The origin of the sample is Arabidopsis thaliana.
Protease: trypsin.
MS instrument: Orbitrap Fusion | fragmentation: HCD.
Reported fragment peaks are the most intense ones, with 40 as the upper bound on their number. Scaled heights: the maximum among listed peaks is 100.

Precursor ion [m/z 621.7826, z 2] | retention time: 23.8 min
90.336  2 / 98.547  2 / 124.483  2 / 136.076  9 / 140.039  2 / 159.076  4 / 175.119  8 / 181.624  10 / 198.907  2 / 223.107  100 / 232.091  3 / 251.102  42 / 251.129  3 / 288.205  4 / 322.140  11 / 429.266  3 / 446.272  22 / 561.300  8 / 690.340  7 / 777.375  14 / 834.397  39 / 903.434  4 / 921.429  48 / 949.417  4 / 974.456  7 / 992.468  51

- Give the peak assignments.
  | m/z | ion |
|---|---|
| 175.119 | y1+ +R |
| 288.205 | y2+ +I |
| 446.272 | y4+ +GT |
| 561.300 | y5+ +D |
| 690.340 | y6+ +E |
| 777.375 | y7+ +S |
| 834.397 | y8+ +G |
| 921.429 | y9+ +S |
| 992.468 | y10+ +A |
| 251.102 | b2+ +SY |
| 322.140 | b3+ +A |
| 974.456 | y10-H2O+ |
| 223.107 | a2+ |
| 159.076 | AS internal |
| 232.091 | SGS internal |
| 136.076 | Imm-Y |

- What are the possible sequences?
  SYASGSEDGTIR (prob. 99%)

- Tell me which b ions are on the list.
  b2 and b3.